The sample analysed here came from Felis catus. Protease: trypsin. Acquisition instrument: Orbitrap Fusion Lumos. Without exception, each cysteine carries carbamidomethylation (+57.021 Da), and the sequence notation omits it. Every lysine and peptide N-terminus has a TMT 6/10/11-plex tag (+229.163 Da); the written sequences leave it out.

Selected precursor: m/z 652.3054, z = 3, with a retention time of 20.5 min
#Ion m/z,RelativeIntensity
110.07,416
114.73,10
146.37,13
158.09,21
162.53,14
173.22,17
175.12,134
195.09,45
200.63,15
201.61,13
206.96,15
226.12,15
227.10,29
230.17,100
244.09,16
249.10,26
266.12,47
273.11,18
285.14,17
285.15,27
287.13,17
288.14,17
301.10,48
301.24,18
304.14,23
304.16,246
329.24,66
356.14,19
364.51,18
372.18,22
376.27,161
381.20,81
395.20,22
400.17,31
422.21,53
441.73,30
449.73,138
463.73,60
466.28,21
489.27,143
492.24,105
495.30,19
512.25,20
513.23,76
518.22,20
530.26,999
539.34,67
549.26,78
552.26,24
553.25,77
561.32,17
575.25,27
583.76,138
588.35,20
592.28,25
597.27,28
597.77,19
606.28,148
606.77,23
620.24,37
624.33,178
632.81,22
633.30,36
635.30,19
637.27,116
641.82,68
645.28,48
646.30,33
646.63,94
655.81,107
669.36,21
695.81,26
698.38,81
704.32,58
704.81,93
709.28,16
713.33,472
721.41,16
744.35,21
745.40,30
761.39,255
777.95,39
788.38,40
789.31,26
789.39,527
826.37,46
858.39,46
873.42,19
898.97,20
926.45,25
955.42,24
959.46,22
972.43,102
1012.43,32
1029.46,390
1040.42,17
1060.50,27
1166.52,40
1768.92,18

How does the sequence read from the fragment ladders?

The precursor has m/z 652.3054 and charge 3+, which gives a neutral mass of 1953.894 Da.

Reading from the C-terminal end, the y series starts at water plus a proton (19.018):
y1 175.12: +156.10 = R
y2 304.16: +129.04 = E
y4 530.26: +226.10 = perhaps E + P (order unknown)
y5 645.28: +115.02 = D
y6 744.35: +99.07 = V
y7 858.39: +114.04 = N
y8 972.43: +114.04 = N
y9 1029.46: +57.03 = G
y10 1166.52: +137.06 = H
How far from the last y ion to MH+? 788.38 = a stretch that the mass alone does not identify

Take a proton (1.007) as the start and read the b series from the N-terminus:
b1 329.24: +328.23 = V with the terminal +229.16
b2 489.27: +160.03 = C(+57.02)
b4 789.39: +300.12 = perhaps H + Y, or N + W (order unknown)
b5 926.45: +137.06 = H

Together the steps give VC[300.12 Da]HGNNVD[226.10 Da]ER, with each open stretch written as its mass.

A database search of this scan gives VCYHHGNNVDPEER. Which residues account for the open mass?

300.12: YH, 300.122 by calculation
226.10: PE, 226.095 by calculation
Calculated mass 1953.895 Da; observed 1953.894 Da.

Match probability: 99%
Explained peaks: 175.12 -> y1 +R, 304.16 -> y2 +E, 530.26 -> y4 +PE, 645.28 -> y5 +D, 744.35 -> y6 +V, 858.39 -> y7 +N, 972.43 -> y8 +N, 1029.46 -> y9 +G, 1166.52 -> y10 +H, 583.76 -> y10^2, 329.24 -> b1 +V, 489.27 -> b2 +C, 789.39 -> b4 +YH, 395.20 -> b4^2, 926.45 -> b5 +H, 463.73 -> b5^2, 492.24 -> b6^2 +G, 549.26 -> b7^2 +N, 606.28 -> b8^2 +N, 655.81 -> b9^2 +V, 713.33 -> b10^2 +D, 826.37 -> b12^2 +PE, 158.09 -> y1-17, 287.13 -> y2-17, 512.25 -> y4-18, 513.23 -> y4-17, 955.42 -> y8-17, 1012.43 -> y9-17, 575.25 -> y10-17^2, 597.27 -> b8-18^2, 597.77 -> b8-17^2, 704.32 -> b10-18^2, 704.81 -> b10-17^2, 301.24 -> a1, 624.33 -> a3, 761.39 -> a4, 646.30 -> precursor-18^3, 646.63 -> precursor-17^3, 195.09 -> internal HG, 227.10 -> internal PE, 356.14 -> internal PEE, 110.07 -> imm(H), 230.17 -> intact tag